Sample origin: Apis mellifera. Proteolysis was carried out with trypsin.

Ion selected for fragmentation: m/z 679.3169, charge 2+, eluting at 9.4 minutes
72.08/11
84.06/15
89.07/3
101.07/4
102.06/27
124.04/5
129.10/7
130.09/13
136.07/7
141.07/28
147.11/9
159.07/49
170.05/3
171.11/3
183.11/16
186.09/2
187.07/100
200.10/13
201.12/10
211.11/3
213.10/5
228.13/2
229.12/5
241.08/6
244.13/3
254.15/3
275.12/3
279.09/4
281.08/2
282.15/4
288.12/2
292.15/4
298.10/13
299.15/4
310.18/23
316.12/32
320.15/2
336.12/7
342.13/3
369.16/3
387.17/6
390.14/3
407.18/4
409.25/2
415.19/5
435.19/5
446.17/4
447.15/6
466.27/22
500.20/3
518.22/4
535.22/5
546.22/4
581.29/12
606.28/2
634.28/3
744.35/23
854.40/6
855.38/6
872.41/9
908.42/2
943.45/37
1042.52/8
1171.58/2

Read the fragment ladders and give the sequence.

For precursor m/z 679.3169 and charge 2+: neutral mass 1356.619 Da.

From the C-terminus, the y series, with water plus one proton (19.018) as its origin:
y1 147.11: +128.09 = K
y2 310.18: +163.07 = Y
y3 409.25: +99.07 = V
y4 466.27: +57.02 = G
y5 581.29: +115.02 = D
y6 744.35: +163.06 = Y
y7 872.41: +128.06 = Q
y8 943.45: +71.04 = A
y9 1042.52: +99.07 = V
y10 1171.58: +129.06 = E
From the last y ion up to MH+: 186.05 = perhaps A + D, or E + G (order unknown)

Take a proton (1.007) as the start and read the b series from the N-terminus:
b(n) 187.07: +186.06 = perhaps W, or A + D, or E + G (order unknown)
b(n) 316.12: +129.05 = E
b(n) 415.19: +99.07 = V

Putting the steps together: [gap 186.06]EVAQYDGVYK. This is not a full sequence.

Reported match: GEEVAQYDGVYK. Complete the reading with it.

186.06: GE, 186.064 by calculation
The peptide's calculated mass is 1356.620 Da.

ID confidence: confident
Fragment assignments: 72.08 is imm(V); 101.07 is imm(Q); 102.06 is imm(E); 129.10 is y1-18; 130.09 is y1-17; 147.11 is y1; 159.07 is a2; 171.11 is int. VA; 187.07 is b2; 200.10 is int. AQ; 201.12 is int. EV-28; 211.11 is int. EV-18; 229.12 is int. EV; 288.12 is a3; 298.10 is b3-18; 310.18 is y2; 316.12 is b3; 336.12 is int. YDG; 409.25 is y3; 415.19 is b4; 435.19 is int. YDGV; 466.27 is y4; 581.29 is y5; 744.35 is y6; 854.40 is y7-18; 855.38 is y7-17; 872.41 is y7; 943.45 is y8; 1042.52 is y9; 1171.58 is y10